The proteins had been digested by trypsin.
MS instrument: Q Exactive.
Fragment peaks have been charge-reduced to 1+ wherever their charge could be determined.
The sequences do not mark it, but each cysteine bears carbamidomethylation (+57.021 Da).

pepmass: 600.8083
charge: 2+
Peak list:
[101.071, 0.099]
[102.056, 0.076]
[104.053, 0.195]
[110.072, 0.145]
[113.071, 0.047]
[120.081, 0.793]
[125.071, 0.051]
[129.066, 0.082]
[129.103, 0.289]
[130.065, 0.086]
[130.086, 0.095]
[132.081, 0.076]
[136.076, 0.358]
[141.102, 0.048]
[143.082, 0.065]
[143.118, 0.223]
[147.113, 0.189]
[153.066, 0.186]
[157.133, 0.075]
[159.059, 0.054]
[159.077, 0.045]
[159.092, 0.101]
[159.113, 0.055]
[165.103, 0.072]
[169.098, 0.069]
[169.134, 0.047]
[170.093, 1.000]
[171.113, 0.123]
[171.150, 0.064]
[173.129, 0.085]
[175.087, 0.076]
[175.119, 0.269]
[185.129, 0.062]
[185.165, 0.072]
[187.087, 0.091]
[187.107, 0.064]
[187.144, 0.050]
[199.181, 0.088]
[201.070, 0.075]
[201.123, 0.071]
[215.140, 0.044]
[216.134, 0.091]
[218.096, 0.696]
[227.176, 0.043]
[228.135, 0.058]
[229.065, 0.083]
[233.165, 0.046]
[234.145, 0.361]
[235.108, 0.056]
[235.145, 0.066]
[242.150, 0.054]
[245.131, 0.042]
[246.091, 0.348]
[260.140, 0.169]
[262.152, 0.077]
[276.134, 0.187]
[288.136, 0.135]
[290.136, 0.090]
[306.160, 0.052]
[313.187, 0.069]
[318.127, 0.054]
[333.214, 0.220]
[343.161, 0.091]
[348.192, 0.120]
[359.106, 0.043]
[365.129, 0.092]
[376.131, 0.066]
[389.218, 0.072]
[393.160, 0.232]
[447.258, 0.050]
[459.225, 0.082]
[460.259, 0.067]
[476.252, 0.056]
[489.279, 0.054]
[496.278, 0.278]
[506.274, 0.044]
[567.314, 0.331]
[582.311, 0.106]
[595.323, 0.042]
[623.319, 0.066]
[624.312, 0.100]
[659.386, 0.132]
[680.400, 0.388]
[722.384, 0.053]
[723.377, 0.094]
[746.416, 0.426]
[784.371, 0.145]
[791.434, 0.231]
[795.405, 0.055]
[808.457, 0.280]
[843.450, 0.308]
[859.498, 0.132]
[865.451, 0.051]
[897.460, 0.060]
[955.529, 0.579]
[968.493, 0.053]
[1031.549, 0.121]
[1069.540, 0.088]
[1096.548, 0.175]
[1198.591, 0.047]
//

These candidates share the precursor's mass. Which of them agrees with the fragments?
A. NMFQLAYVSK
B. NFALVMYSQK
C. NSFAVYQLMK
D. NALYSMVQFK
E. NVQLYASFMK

Answer: A, NMFQLAYVSK.

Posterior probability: 99%
Peak assignments: 101.071 imm Q; 104.053 imm M; 120.081 imm F; 129.103 y1-18; 130.086 y1-17; 136.076 imm Y; 147.113 y1; 157.133 internal LA-28; 159.113 internal VS-28; 169.098 internal VS-18; 185.129 internal LA; 187.107 internal VS; 216.134 y2-18; 218.096 a2; 229.065 b2-17; 234.145 y2; 235.108 internal AY; 242.150 internal QL; 246.091 b2; 276.134 internal FQ; 313.187 internal QLA; 333.214 y3; 348.192 internal LAY; 376.131 b3-17; 389.218 internal FQL; 393.160 b3; 447.258 internal LAYV; 460.259 internal FQLA; 476.252 internal QLAY; 496.278 y4; 567.314 y5; 680.400 y6; 791.434 y7-17; 808.457 y7; 955.529 y8; 1069.540 y9-17